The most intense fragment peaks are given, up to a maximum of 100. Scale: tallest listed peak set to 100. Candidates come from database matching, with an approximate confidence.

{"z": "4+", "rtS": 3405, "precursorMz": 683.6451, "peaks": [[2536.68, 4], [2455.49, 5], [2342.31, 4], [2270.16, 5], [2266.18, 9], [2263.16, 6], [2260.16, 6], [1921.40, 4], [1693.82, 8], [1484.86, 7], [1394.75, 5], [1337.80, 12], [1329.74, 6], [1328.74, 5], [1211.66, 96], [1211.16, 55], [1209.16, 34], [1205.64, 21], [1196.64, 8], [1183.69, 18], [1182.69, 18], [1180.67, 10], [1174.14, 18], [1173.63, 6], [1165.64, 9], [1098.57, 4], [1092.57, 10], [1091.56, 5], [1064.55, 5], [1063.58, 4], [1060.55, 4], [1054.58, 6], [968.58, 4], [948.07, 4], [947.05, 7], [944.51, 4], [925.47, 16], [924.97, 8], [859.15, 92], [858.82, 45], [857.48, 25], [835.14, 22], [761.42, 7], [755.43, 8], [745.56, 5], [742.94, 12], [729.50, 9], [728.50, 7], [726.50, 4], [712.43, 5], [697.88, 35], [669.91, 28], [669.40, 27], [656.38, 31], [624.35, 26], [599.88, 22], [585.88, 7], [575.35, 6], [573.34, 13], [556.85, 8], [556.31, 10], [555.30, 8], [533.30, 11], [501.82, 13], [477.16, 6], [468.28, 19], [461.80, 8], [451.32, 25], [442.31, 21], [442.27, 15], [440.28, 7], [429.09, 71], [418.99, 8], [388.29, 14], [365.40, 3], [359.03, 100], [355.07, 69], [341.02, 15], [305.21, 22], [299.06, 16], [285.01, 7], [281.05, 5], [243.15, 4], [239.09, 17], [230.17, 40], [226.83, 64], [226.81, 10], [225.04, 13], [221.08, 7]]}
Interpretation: (tmtpro)-YSEMK(tmtpro)FPQNDK(tmtpro)K(tmtpro)
Estimated confidence: strong
PTMs: a TMTpro tag on the N-terminus, a TMTpro tag on K5, a TMTpro tag on K11 and a TMTpro tag on K12
Matched intensity: 19%
Cleavages seen: 7 of 11
Interpreted peaks:
m/z 305.21: intact tag
m/z 440.28: a1
m/z 442.31: y2^2
m/z 451.32: y1
m/z 468.28: b1
m/z 555.30: b2
m/z 556.85: y4^2
m/z 624.35: b5^2
m/z 669.40: y6^2
m/z 669.91: y6^2 M+1
m/z 697.88: b6^2
m/z 742.94: y7^2
m/z 755.43: y11^3
m/z 924.97: b10^2
m/z 925.47: b10^2 M+1
m/z 1337.80: y6
m/z 1394.75: b6
m/z 1484.86: y7

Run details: Enzyme used for proteolysis: trypsin. Spectra were acquired on Orbitrap Fusion Lumos.